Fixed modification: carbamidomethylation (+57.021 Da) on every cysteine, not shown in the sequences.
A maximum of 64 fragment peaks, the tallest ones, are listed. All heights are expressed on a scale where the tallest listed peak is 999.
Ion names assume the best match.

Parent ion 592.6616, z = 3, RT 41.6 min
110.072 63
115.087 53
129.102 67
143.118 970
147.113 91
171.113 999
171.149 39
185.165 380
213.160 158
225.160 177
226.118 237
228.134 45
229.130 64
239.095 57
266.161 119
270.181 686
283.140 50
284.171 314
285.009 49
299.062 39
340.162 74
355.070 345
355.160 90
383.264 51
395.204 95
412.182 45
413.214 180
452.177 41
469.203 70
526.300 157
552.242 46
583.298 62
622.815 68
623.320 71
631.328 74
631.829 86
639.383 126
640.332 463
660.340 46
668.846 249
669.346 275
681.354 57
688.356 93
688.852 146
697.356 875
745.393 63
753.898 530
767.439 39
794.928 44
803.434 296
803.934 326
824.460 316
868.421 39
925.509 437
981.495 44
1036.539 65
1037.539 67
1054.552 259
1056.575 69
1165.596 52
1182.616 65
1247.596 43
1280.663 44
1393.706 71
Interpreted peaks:
b2 171.113
a2 143.118
y13^2+ 697.356
b3 270.181
y14^2+ 753.898
y11^2+ 640.332
y8 925.509
internal-VL-CO 185.165
y15^2+ isotope 803.934
y7 824.460
y2 284.171
y15^2+ 803.434
y12^2+ isotope 669.346
y9 1054.552
y12^2+ 668.846
internal-PQ 226.118
y3 413.214
internal-VL 213.160
y4 526.300
y13-H2O^2+ isotope 688.852
y5 639.383
y2-H2O 266.161
y3-H2O 395.204
y13-H2O^2+ 688.356
y1 147.113
internal-PQE 355.160
y11-H2O^2+ isotope 631.829
y11-H2O^2+ 631.328
internal-GGPQ 340.162
y13 1393.706
y1-H2O 129.102
y9-H2O isotope 1037.539
y9-H2O 1036.539
y10 1182.616
imm(H) 110.072
y10-NH3^2+ 583.298
b4 383.264
internal-GPQ 283.140
internal-GPQE 412.182
internal-LGG 228.134
y6 767.439
Interpretation: AVVLGGPQETGQLLEHK
Estimated confidence: 99%
Mods: none | Molecular formula: C78H130N22O25 | Monoisotopic mass: 1774.9577 Da | Precursor mass error: +2.9 ppm | Matched intensity: 86% | Species: Homo sapiens | Residues the ladder does not order: A1-V2

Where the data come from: Sample organism: Homo sapiens. Precursors were fragmented using HCD.